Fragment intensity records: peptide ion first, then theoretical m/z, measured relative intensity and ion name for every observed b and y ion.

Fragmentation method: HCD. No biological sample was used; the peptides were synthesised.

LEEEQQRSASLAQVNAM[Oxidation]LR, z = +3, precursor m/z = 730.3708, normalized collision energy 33
175.119 210 y1
243.134 809 b2
288.203 100 y2
310.663 30 y5 2+
372.177 140 b3
435.238 90 y3
457.222 30 b7 2+
500.738 40 b8 2+
506.276 240 y4
536.257 60 b9 2+
579.773 200 b10 2+
620.318 999 y5
636.315 30 b11 2+
716.888 20 y13 2+
719.387 819 y6
780.917 100 y14 2+
844.947 160 y15 2+
847.445 619 y7
909.468 190 y16 2+
913.437 100 b7
918.483 410 y8
973.989 490 y17 2+
1031.567 70 y9
1038.511 180 y18 2+
1071.506 150 b9
1118.599 80 y10
1158.539 380 b10
1271.623 160 b11
1342.660 240 b12
1470.718 40 b13

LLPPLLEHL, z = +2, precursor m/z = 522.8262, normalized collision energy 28
227.175 50 b2
269.161 10 y2
361.216 50 y6 2+
409.742 999 y7 2+
721.424 70 y6
818.477 220 y7

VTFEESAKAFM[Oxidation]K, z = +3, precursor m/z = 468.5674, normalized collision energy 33
147.113 290 y1
201.123 579 b2
294.148 220 y2
320.678 20 y5 2+
356.197 20 y6 2+
399.713 120 y7 2+
441.217 190 y3
464.234 230 y8 2+
512.254 340 y4
528.755 460 y9 2+
602.289 999 y10 2+
640.349 220 y5
652.813 649 y11 2+
711.386 180 y6
798.418 410 y7
927.460 450 y8
1056.503 340 y9

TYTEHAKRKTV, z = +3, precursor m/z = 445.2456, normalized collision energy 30
110.071 40 immonium H
219.134 20 y2
265.118 70 b2
351.735 20 y6 2+
420.264 240 y7 2+
484.785 60 y8 2+
503.330 20 y4
535.309 999 y9 2+
558.301 20 b9 2+
608.825 30 b10 2+
616.841 310 y10 2+
631.425 30 y5
702.462 90 y6
839.521 40 y7

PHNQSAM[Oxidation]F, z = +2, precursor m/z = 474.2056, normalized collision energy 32
166.086 579 y1
235.119 839 b2
282.630 90 b5 2+
313.122 380 y2
318.148 130 b6 2+
349.162 160 b3
477.220 240 b4
564.253 230 b5
635.290 999 b6
782.325 200 b7

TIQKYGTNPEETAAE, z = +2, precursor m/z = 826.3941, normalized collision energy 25
148.060 341 y1
215.139 512 b2
219.098 743 y2
290.135 231 y3
343.198 414 b3
391.182 317 y4
471.293 171 b4
520.225 110 y5
566.785 244 b10 2+
631.307 524 b11 2+
634.356 341 b5
649.268 24 y6
655.299 37 y12 2+
681.830 646 b12 2+
691.377 134 b6
717.349 487 b13 2+
719.328 426 y13 2+
746.320 999 y7
752.868 378 b14 2+
775.870 24 y14 2+
792.425 183 b7
860.363 97 y8
906.468 914 b8
961.411 12 y9
1003.521 49 b9
1018.432 85 y10
1132.563 195 b10
1181.496 122 y11
1261.606 292 b11
1309.591 171 y12
1362.654 134 b12
1433.691 146 b13
1437.649 158 y13
1504.728 24 b14

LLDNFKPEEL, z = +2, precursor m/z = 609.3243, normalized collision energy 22
132.102 190 y1
227.175 639 b2
261.145 70 y2
342.202 170 b3
456.245 80 b4
487.240 270 y4
496.240 30 y8 2+
543.777 300 b9 2+
552.782 130 y9 2+
603.314 200 b5
615.335 250 y5
731.409 80 b6
762.403 130 y6
876.446 170 y7
957.504 110 b8
991.473 999 y8
1086.547 170 b9
1104.557 100 y9

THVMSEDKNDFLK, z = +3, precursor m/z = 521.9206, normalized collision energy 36
147.113 390 y1
239.114 999 b2
260.197 140 y2
338.182 490 b3
382.719 40 y6 2+
407.265 130 y3
440.232 50 y7 2+
469.223 80 b4
521.735 10 b9 2+
548.269 90 y9 2+
556.255 70 b5
579.248 100 b10 2+
613.790 100 y10 2+
636.335 240 y5
663.324 50 y11 2+
685.297 30 b6
764.430 70 y6
800.324 60 b7
879.457 80 y7
1008.500 30 y8
1095.532 150 y9
1226.572 30 y10

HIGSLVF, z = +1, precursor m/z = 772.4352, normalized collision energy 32
166.086 10 y1
251.150 999 b2
265.155 40 y2
308.172 120 b3
395.204 290 b4
508.288 380 b5
607.356 500 b6
635.376 30 y6

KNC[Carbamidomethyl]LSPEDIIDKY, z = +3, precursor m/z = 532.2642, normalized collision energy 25
182.081 999 y1
269.647 40 y4 2+
302.150 220 b5 2+
310.176 90 y2
326.189 80 y5 2+
350.676 30 b6 2+
383.703 30 y6 2+
403.176 60 b3
415.197 50 b7 2+
425.203 210 y3
472.711 150 b8 2+
496.750 809 y8 2+
516.260 190 b4
529.253 50 b9 2+
538.287 589 y4
540.266 80 y9 2+
603.292 599 b5
651.371 120 y5
707.356 30 b12 2+
766.398 260 y6
829.387 90 b7
895.441 70 y7
944.414 300 b8
992.494 130 y8
1057.498 50 b9

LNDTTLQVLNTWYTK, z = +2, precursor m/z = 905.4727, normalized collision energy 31
147.113 210 y1
228.134 649 b2
248.160 589 y2
343.161 549 b3
411.224 779 y3
444.209 160 b4
545.257 150 b5
597.303 589 y4
658.341 170 b6
698.351 450 y5
786.399 60 b7
812.394 709 y6
885.468 100 b8
925.478 999 y7
1024.546 819 y8
1152.605 789 y9
1213.642 20 b11
1265.689 500 y10
1366.737 340 y11
1467.784 140 y12
1582.811 130 y13
1696.854 20 y14

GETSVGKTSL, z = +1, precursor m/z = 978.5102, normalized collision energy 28
187.071 40 b2
288.119 110 b3
320.182 60 y3
375.151 100 b4
448.277 290 y4
474.219 250 b5
505.298 929 y5
531.241 130 b6
604.366 250 y6
659.336 310 b7
691.398 170 y7
760.384 999 b8
792.446 260 y8
847.416 370 b9

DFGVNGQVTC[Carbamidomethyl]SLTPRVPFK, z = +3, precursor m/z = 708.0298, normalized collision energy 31
147.113 535 y1
263.103 642 b2
294.181 107 y2
320.124 999 b3
391.234 250 y3
419.193 214 b4
653.353 392 y11 2+
702.887 285 y12 2+
743.456 642 y6
766.916 107 y13 2+
795.427 464 y14 2+
817.384 107 b8
852.448 820 y15 2+
901.983 214 y16 2+
930.493 428 y17 2+
1044.620 250 y9
1204.651 250 y10
1305.698 464 y11
1404.767 107 y12